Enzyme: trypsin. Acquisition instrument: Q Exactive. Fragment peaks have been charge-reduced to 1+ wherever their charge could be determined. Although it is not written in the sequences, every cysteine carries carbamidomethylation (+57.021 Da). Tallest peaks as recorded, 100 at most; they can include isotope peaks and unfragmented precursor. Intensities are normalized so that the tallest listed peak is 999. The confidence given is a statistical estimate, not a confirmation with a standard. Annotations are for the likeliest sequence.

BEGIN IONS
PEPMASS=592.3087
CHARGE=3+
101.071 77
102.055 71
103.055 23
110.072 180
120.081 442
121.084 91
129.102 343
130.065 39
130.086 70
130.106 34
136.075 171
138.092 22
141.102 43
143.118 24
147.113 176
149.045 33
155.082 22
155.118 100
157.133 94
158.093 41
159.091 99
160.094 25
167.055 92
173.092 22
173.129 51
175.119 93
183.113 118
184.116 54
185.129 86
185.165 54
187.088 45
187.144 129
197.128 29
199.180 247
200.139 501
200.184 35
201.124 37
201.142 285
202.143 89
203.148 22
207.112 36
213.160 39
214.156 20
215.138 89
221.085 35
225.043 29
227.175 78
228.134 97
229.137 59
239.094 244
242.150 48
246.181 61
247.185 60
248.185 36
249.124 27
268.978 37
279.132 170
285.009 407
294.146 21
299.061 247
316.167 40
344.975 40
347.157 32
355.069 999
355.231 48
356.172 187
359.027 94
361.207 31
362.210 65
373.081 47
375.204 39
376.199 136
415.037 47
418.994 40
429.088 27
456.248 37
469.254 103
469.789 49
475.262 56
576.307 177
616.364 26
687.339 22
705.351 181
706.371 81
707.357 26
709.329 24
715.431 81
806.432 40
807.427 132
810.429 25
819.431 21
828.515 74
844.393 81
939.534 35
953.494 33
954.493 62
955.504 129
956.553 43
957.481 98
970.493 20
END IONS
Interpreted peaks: y1 (175.119), y3 (376.199), y4 (475.262), y5 (576.307), y6 (705.351), b3 (356.172), b4 (469.254), b7 (844.393), b8 (957.481), y1-NH3 (158.093), y6-H2O (687.339), Imm-E (102.055), Imm-H (110.072), Imm-F (120.081), Imm-Y (136.075), Imm-F isotope (121.084)
Leading candidate: FAHLPYDLIETVSNR - 0.99
Theoretical neutral mass: 1773.9050 Da
Error: -0.4 ppm
Share of listed intensity explained: 22%
Bonds covered: 9 of 14
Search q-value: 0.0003
Residues the ladder does not order: F1-H3, P5-D7, S13-N14